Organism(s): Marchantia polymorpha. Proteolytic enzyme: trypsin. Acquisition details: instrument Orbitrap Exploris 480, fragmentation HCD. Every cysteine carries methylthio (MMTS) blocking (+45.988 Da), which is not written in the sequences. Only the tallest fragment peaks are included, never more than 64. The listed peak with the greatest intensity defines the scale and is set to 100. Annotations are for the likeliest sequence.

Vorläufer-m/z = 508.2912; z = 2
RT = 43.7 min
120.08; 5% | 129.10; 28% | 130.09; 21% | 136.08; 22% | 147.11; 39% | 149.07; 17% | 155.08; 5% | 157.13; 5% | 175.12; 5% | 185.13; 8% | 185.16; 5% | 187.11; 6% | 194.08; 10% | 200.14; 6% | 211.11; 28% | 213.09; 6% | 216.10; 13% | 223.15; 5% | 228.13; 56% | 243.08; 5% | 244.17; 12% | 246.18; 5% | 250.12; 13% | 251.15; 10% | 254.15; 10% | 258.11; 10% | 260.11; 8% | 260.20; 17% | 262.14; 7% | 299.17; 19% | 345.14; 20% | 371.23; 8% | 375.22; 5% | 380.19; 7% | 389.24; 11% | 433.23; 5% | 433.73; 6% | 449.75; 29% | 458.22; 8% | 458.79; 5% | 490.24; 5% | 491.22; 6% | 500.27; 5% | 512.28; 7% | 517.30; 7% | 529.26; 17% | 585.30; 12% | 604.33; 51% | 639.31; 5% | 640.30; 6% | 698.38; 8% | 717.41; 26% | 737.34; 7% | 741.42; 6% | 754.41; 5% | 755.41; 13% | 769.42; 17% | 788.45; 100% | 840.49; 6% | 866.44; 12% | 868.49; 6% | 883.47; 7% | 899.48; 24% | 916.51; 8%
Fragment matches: 788.45: y7 | 228.13: b2 | 604.33: y5 | 147.11: y1 | 449.75: y8-H2O++ | 129.10: y1-H2O | 211.11: b2-NH3 | 717.41: y6 | 899.48: y8-NH3 | 130.09: y1-NH3 | 345.14: internal SQE | 299.17: b3 | 260.20: y2 | 216.10: internal SQ | 389.24: y3 | 258.11: internal QE | 185.13: internal AI | 371.23: y3-H2O | 458.22: internal ISQE | 916.51: y8 | 517.30: y4 | 200.14: a2 | 157.13: internal AI-CO | 500.27: y4-NH3
Interpretation: VQAISQELK, confident
Calculated monoisotopic mass: 1014.5710 Da
Precursor error: -3.1 ppm
Cleavages seen: 8 of 8
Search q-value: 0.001
From protein: Uncharacterized protein (AXG93_4492s1540, A0A176W6C3)
Protein positions: 165-173
Species: Marchantia polymorpha
Residues whose order the peaks leave open: none